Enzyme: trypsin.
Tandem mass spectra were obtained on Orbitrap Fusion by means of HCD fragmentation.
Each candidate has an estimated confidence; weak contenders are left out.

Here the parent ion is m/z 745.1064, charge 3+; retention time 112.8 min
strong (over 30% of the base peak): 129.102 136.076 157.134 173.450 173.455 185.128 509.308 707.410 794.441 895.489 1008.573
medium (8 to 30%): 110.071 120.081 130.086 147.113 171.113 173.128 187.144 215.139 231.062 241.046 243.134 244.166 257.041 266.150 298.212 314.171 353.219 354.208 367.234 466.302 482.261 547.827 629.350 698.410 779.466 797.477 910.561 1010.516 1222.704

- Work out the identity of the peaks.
  509.308 (y5), 895.489 (y9), 707.410 (y7), 157.134 (a2), 129.102 (y1-H2O), 794.441 (y8), 185.128 (b2), 1008.573 (y10), 797.477 (b8), 466.302 (b5-H2O), 187.144 (int(IT-CO)), 910.561 (b9), 215.139 (int(IT)), 298.212 (b3), 244.166 (y2), 147.113 (y1), 266.150 (int(PPA)), 1222.704 (y12), 130.086 (y1-NH3), 367.234 (b4-H2O), 354.208 (y7++), 779.466 (b8-H2O), 314.171 (int(LEA)), 243.134 (int(LE))

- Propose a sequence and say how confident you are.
  ALLSVLEAITTLITSPTPPAPK
Confidence: 99%

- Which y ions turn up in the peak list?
  y1, y2, y5, y7, y8, y9, y10 and y12.

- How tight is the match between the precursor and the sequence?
  The error is -0.3 ppm, given a calculated m/z of 745.1066.

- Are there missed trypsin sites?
  No, none.